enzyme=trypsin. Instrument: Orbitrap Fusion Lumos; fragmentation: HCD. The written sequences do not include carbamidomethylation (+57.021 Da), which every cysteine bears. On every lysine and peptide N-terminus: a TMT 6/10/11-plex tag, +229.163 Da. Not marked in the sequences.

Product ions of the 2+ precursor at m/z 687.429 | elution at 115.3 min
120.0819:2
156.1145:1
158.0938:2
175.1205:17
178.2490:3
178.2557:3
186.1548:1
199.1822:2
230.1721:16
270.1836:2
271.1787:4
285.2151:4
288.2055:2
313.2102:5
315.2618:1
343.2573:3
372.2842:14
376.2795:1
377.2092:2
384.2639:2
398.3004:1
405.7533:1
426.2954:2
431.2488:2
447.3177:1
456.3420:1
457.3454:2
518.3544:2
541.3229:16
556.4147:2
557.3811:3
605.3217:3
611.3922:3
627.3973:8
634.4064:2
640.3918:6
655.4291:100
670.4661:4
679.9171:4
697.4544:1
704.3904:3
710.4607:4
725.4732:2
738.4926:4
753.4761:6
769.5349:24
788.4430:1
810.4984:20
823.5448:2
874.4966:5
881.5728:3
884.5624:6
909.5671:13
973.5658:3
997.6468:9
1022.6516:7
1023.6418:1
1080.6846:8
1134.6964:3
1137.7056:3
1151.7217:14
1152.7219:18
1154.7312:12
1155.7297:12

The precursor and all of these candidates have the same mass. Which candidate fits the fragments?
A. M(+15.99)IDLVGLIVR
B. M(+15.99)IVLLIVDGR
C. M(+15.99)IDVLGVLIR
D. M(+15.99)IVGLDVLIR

Candidate C: M(+15.99)IDVLGVLIR.

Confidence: confident
Ion assignments: y(1)-NH3 158.0938; y(1) 175.1205; intact tag 230.1721; VLG internal 270.1836; y(2)-NH3 271.1787; y(2) 288.2055; b(1) 377.2092; y(3)-NH3 384.2639; b(2)-CH4SO 426.2954; b(3)-CH4SO 541.3229; y(5) 557.3811; b(3) 605.3217; b(4)-CH4SO 640.3918; precursor-CH4SO^2 655.4291; y(6) 670.4661; b(4) 704.3904; b(5)-CH4SO 753.4761; y(7) 769.5349; b(6)-CH4SO 810.4984; b(6) 874.4966; y(8) 884.5624; b(7)-CH4SO 909.5671; b(7) 973.5658; y(9) 997.6468; b(8)-CH4SO 1022.6516